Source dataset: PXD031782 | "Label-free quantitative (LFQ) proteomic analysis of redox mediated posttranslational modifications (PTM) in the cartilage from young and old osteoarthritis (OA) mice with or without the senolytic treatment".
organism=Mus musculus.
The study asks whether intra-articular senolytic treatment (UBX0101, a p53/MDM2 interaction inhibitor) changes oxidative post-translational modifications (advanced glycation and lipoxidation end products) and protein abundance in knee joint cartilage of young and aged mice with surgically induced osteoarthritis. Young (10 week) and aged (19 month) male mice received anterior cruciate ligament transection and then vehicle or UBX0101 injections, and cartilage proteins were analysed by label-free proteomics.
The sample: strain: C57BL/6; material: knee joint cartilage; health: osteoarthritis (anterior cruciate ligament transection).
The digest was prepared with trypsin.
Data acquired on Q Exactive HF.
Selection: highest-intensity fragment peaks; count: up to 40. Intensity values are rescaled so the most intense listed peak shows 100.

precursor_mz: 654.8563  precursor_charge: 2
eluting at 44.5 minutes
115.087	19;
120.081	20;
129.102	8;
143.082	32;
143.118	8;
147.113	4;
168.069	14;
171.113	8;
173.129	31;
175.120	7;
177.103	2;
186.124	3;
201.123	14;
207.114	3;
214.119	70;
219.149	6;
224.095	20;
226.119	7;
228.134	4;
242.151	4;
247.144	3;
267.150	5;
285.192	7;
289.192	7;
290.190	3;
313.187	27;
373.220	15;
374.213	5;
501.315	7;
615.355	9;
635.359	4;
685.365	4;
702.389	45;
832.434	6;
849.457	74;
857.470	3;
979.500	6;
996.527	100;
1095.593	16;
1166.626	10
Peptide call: [Carbamyl]-VAVFFSNKPTR
Chance of being right: 90%
Modifications: carbamylation on the N-terminus
Molecular formula: C60H93N17O16
Monoisotopic mass: 1307.6986 Da
Matched intensity: 78%
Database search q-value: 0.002
Protein match: Collagen alpha-3(VI) chain (Col6a3, E9PWQ3)
Location: 2508-2518
Observed mass: 1307.698 Da
Assigned peaks: a1 (115.09); imm F (120.08); b1 (143.08); AV-CO internal (143.12); AV internal (171.11); y1 (175.12); a2 (186.12); b2 (214.12); VF-CO internal (219.15); VF internal (247.14); a3 (285.19); b3 (313.19); y3 (373.22); y4 (501.32); y5 (615.36); y6-NH3 (685.37); y6 (702.39); y7-NH3 (832.43); y7 (849.46); y8-NH3 (979.50); y8 (996.53); y9 (1095.59); y10 (1166.63)